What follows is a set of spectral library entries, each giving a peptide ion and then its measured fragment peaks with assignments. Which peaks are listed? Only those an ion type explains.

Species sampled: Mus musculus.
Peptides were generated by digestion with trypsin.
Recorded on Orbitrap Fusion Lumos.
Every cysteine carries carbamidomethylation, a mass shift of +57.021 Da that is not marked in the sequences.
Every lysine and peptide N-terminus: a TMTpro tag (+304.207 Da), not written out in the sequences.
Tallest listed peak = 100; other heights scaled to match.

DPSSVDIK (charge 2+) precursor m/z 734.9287
157.097: 3 (PS-CO internal); 185.092: 5 (PS internal); 305.214: 27 (whole tag);
371.191: 3 (PSSV internal); 420.240: 100 (b1); 451.319: 52 (y1);
486.218: 17 (PSSVD internal); 564.403: 33 (y2); 576.328: 3 (a3);
604.326: 6 (b3); 663.360: 4 (a4); 673.346: 6 (b4-H2O);
679.430: 19 (y3); 691.357: 13 (b4); 762.430: 6 (a5);
772.413: 3 (b5-H2O); 778.498: 5 (y4); 790.425: 8 (b5);
865.528: 6 (y5); 905.452: 32 (b6); 952.562: 4 (y6);
1018.536: 7 (b7); 1031.602: 5 (y7-H2O); 1049.613: 30 (y7)
Est. probability: 99%

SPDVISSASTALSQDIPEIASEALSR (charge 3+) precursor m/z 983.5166
175.118: 16 (y1); 199.107: 5 (PE-CO internal); 201.123: 6 (IS internal);
216.097: 6 (SQ internal); 227.102: 14 (PE internal); 244.092: 6 (QD internal);
262.150: 5 (y2); 305.214: 13 (whole tag); 331.124: 9 (SQD internal);
340.186: 7 (IPE internal); 392.245: 18 (b1); 411.222: 6 (PEIA internal);
446.271: 8 (y4); 604.325: 41 (b3); 675.398: 9 (a4);
703.393: 100 (b4); 733.383: 11 (y7); 816.477: 62 (b5);
846.465: 9 (y8); 885.498: 14 (b6-H2O); 903.510: 27 (b6);
972.530: 16 (b7-H2O); 1043.567: 13 (b8-H2O); 1054.550: 7 (y10-H2O);
1072.561: 88 (y10); 1148.613: 7 (b9); 1185.644: 26 (y11);
1300.671: 16 (y12); 1411.701: 5 (y13-NH3); 1428.729: 8 (y13);
1515.760: 17 (y14); 1628.846: 9 (y15)
Est. probability: 99%

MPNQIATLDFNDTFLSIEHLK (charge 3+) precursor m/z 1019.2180
110.071: 27 (immonium H); 120.080: 36 (immonium F); 197.128: 8 (TL-H2O internal);
201.122: 7 (LS internal); 212.102: 16 (PN internal); 215.138: 8 (TL internal);
229.117: 7 (LD internal); 230.076: 6 (ND internal); 243.133: 7 (IE internal);
267.108: 9 (EH internal); 305.213: 46 (whole tag); 330.165: 7 (TLD internal);
340.160: 32 (PNQ internal); 351.234: 7 (y3²⁺); 408.259: 21 (a1);
436.254: 100 (b1); 451.319: 95 (y1); 453.244: 9 (PNQI internal);
564.402: 45 (y2); 647.348: 14 (b3); 701.461: 34 (y3);
747.413: 12 (a4); 775.407: 81 (b4); 830.500: 21 (y4);
860.498: 7 (a5); 888.490: 44 (b5); 959.528: 20 (b6);
1030.618: 22 (y6); 1042.558: 7 (b7-H2O); 1060.573: 13 (b7);
1288.682: 12 (b9)
Est. probability: 99%

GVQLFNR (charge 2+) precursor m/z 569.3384
112.087: 11 (immonium R-NH3); 120.080: 80 (immonium F); 158.092: 22 (y1-NH3);
175.119: 100 (y1); 272.135: 36 (y2-NH3); 289.161: 16 (y2);
305.214: 54 (whole tag); 362.235: 25 (b1); 389.219: 11 (QLF internal);
419.203: 15 (y3-NH3); 433.309: 10 (a2); 436.230: 15 (y3);
461.304: 46 (b2); 549.313: 14 (y4); 561.368: 10 (a3);
589.362: 98 (b3); 674.450: 12 (a4); 677.372: 11 (y5);
702.445: 55 (b4)
Est. probability: 99%